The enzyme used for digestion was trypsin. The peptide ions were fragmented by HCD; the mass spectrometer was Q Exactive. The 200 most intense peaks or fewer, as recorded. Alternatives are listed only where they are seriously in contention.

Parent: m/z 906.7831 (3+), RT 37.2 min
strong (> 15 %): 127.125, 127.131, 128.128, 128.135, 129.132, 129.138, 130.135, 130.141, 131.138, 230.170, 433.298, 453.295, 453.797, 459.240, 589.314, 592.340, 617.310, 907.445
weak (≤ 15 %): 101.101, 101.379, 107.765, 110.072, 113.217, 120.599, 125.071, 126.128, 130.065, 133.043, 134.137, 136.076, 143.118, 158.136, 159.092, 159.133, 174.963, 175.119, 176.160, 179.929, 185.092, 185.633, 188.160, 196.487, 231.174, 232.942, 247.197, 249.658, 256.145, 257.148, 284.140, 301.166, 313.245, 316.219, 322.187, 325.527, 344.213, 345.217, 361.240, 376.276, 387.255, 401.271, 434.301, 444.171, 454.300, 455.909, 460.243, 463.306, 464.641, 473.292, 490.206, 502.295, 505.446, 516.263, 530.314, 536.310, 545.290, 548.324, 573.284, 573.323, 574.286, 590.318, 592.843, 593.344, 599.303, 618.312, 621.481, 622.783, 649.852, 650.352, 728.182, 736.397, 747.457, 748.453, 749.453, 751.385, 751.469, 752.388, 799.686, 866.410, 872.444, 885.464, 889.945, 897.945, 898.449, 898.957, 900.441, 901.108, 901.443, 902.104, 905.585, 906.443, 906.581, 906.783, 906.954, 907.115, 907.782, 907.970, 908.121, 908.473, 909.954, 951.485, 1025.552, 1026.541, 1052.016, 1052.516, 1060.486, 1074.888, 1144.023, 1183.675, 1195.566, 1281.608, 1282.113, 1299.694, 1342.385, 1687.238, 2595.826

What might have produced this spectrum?
(+229.16)-NDGTPWC(+57.02)STTADYDK(+229.16)DGK(+229.16)
Confidence: near certain
Other possibilities: none in contention

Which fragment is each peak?
376.28 y1; 433.30 y2; 548.32 y3; 453.30 y4++; 1183.68 y6; 592.34 y6++; 649.85 y7++; 909.95 y12++; 344.21 b1; 459.24 b2; 516.26 b3; 617.31 b4; 900.44 b6; 530.31 y3-H2O; 502.30 y5-NH3++; 599.30 b4-H2O; 316.22 a1; 589.31 a4; 872.44 a6; 901.11 parent-NH3+++; 906.78 parent+++; 256.15 int. PW-CO; 284.14 int. PW; 444.17 int. PWC(+57.02); 473.29 int. DK(+229.16); 751.39 int. DYDK(+229.16); 133.04 imm C(cam); 136.08 imm Y; 159.09 imm W; 230.17 whole tag; 126.13 tag reporter; 127.13 tag reporter; 127.13 tag reporter; 128.13 tag reporter; 128.14 tag reporter; 129.13 tag reporter; 129.14 tag reporter; 130.14 tag reporter; 130.14 tag reporter; 131.14 tag reporter; 231.17 whole tag isotope; 345.22 b1 isotope; 434.30 y2 isotope; 453.80 y4++ isotope; 454.30 y4++ 2nd isotope; 460.24 b2 isotope; 590.32 a4 isotope; 592.84 y6++ isotope; 593.34 y6++ 2nd isotope; 618.31 b4 isotope; 650.35 y7++ isotope; 901.44 parent-NH3+++ isotope; 907.12 parent+++ isotope; 907.45 parent+++ 2nd isotope; 907.78 parent+++ 3rd isotope

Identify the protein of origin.
Matrix metalloproteinase-9 (Mmp9, P41245), residues 250 to 267.

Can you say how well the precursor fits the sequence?
Referenced to the computed m/z of 906.7810, the error is +2.3 ppm.

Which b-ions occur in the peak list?
b1, b2, b3, b4 and b6.